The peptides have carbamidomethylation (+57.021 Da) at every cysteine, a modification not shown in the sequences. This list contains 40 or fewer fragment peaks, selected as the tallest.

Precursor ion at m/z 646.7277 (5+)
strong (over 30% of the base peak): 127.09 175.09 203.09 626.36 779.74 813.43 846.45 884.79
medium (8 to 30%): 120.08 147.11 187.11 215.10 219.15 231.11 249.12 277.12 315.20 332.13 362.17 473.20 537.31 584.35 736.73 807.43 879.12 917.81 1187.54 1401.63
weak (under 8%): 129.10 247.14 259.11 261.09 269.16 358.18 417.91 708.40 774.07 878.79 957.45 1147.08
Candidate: AMEFVDVTESNARWVQDFRLKAYASPAK
Confidence in the match: 90%
Mods: none; Chemical formula: C145H221N39O43S; Explained intensity: 76%; Bond coverage: 11 of 27; From protein: Glutamine amidotransferase-like class 1 domain-containing protein 1 (GATD1, Q8NB37); Protein's organism: Homo sapiens; Precursor neutral mass: 3228.602 Da; Order not shown by the fragments: A1-M2, S10-D17, F18-S25, P26-A27
Fragment annotation: 120.08 -> F immonium, 129.10 -> y1-H2O, 147.11 -> y1, 175.09 -> a2, 187.11 -> internal-VD-CO, 203.09 -> b2, 215.10 -> internal-VD, 219.15 -> internal-FV-CO, 247.14 -> internal-FV, 249.12 -> internal-EF-CO, 259.11 -> internal-EF-H2O, 261.09 -> internal-ME, 277.12 -> internal-EF, 315.20 -> y3, 332.13 -> b3, 362.17 -> internal-FVD, 417.91 -> y11+++, 626.36 -> y11++, 736.73 -> y19+++, 779.74 -> y20+++, 813.43 -> y21+++, 846.45 -> y22+++, 884.79 -> y23+++, 917.81 -> y24+++

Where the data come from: Sample origin: Homo sapiens. Digestion of the proteins employed trypsin. Ion dissociation was performed by HCD.